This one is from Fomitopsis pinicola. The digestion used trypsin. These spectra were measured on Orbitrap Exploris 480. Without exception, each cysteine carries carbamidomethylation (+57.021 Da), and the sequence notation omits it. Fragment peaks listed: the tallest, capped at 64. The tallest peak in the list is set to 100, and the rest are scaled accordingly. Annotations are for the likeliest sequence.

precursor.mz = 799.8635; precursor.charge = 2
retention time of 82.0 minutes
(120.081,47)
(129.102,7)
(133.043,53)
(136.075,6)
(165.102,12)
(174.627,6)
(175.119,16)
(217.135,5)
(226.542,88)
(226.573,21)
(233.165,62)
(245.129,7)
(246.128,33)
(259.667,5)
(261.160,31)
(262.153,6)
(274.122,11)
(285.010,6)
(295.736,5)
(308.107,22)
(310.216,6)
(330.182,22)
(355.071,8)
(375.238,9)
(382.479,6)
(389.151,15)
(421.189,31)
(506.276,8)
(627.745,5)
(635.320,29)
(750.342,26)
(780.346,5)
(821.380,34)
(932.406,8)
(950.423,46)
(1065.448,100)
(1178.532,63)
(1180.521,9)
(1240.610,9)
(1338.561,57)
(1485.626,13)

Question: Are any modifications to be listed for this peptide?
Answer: No, nothing to report.

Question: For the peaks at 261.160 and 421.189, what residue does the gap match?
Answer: The two peaks differ by 160.029; this matches cysteine (C) with carbamidomethylation, residue mass 160.031.

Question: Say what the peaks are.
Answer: y1 175.119, y2 262.153, y3 375.238, y4 506.276, y5 635.320, y6 750.342, y7 821.380, y8 950.423, y9 1065.448, y10 1178.532, y11 1338.561, y12 1485.626, b2 261.160, b3 421.189, y8-H2O 932.406, a2 233.165, int ML-CO 217.135, int ML 245.129, int CL-CO 246.128, int CL 274.122, int FC 308.107, int CLD 389.151, immonium F 120.081, immonium C(cam) 133.043

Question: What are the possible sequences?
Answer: IFCLDEADEMLSR 99%

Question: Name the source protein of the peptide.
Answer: ATP-dependent RNA helicase eIF4A (DAEQUDRAFT_707245, A0A165RZL3, Daedalea quercina), residues 169 to 181 (shared; other genes: 1).